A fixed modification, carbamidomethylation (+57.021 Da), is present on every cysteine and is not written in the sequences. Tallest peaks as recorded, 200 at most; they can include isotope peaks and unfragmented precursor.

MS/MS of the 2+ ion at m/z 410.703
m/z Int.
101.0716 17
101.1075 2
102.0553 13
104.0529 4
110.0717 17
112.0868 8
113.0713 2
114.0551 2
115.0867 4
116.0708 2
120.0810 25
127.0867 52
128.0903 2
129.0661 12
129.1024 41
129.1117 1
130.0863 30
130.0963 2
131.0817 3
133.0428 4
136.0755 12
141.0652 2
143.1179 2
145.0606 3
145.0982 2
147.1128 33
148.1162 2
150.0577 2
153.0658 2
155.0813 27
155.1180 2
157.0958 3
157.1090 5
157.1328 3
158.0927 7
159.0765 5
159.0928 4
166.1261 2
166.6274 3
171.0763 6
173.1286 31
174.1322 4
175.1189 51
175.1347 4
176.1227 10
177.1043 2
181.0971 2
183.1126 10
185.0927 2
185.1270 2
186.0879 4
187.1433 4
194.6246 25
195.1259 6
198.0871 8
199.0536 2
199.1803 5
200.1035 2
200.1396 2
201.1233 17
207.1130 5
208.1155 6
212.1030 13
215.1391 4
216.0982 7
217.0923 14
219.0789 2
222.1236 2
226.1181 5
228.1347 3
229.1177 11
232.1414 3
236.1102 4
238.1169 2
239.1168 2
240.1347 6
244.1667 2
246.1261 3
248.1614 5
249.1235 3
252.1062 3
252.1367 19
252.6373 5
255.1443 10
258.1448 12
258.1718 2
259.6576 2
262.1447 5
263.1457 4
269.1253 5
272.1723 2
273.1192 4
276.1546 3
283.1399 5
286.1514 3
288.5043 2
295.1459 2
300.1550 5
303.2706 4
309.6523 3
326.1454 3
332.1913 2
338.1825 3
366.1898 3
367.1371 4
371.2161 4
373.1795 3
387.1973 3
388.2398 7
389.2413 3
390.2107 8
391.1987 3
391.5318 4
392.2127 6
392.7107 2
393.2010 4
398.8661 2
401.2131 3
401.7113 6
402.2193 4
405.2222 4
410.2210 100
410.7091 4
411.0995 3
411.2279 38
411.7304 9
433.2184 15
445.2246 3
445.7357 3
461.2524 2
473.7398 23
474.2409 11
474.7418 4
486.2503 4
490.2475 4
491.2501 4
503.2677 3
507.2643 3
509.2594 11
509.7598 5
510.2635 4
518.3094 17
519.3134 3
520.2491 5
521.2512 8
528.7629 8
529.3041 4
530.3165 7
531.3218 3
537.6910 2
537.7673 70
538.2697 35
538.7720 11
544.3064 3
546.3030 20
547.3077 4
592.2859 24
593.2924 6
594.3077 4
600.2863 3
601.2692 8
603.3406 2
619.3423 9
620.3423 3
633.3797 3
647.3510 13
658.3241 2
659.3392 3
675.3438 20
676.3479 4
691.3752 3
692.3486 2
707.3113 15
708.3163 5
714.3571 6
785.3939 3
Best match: LDAMSQR
Estimated confidence: 90%
Other contenders: none found
Modified residues: none; Molecular formula: C32H57N11O12S; Matched intensity: 14%; Backbone bonds with an ion: 5 of 6; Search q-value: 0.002; Organism: Homo sapiens
What each peak is:
101.0716 immonium Q
104.0529 immonium M
112.0868 immonium R-NH3
129.1117 immonium R
157.1090 y1-H2O
158.0927 y1-NH3
175.1189 y1
176.1227 y1 isotope
201.1233 a2
229.1177 b2
286.1514 y2-NH3
300.1550 b3
373.1795 y3-NH3
390.2107 y3
521.2512 y4
592.2859 y5
593.2924 y5 isotope
707.3113 y6
708.3163 y6 isotope

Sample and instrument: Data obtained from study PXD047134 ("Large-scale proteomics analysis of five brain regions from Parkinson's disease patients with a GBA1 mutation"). Organism(s): Homo sapiens. The proteins were cleaved with trypsin. Peptides were fragmented with HCD and the spectra were recorded on Q Exactive HF.